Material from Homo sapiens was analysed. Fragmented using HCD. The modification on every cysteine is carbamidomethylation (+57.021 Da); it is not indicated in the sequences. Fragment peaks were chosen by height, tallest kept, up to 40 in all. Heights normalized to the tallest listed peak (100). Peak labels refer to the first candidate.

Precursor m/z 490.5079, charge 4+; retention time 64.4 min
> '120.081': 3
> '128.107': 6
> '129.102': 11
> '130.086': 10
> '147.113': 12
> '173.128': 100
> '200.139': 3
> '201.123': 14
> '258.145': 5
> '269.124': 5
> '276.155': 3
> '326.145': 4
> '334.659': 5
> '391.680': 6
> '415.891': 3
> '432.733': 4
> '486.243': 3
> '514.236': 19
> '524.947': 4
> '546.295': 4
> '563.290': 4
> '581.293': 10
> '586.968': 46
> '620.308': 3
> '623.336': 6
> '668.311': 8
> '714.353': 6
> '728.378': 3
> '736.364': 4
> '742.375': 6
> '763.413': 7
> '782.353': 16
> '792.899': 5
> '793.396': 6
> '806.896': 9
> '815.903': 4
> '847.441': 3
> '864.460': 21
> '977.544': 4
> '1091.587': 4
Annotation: y1+ at 147.11; y2+ at 276.16; y6+ at 763.41; y7+ at 864.46; y7++ at 432.73; y8+ at 977.54; y9+ at 1091.59; y9++ at 546.30; y11++ at 623.34; y11+++ at 415.89; y14+++ at 524.95; y15+++ at 563.29; y16+++ at 586.97; b2+ at 201.12; b7+ at 714.35; y1-H2O+ at 129.10; y1-NH3+ at 130.09; y2-H2O+ at 258.15; y7-NH3+ at 847.44; b8-H2O+ at 793.40; a2+ at 173.13; int(GNP) at 269.12; int(GNPG) at 326.15
Matches:
1) SLADRGNPGNITSRLMEK (0.99)
Monoisotopic mass: 1958.0004 Da
Precursor mass error: +1.1 ppm
Intensity explained: 72%
Backbone bonds with an ion: 10 of 17
Order taken from the database: S1-L2, R5-N7, P8-G9, S13-M16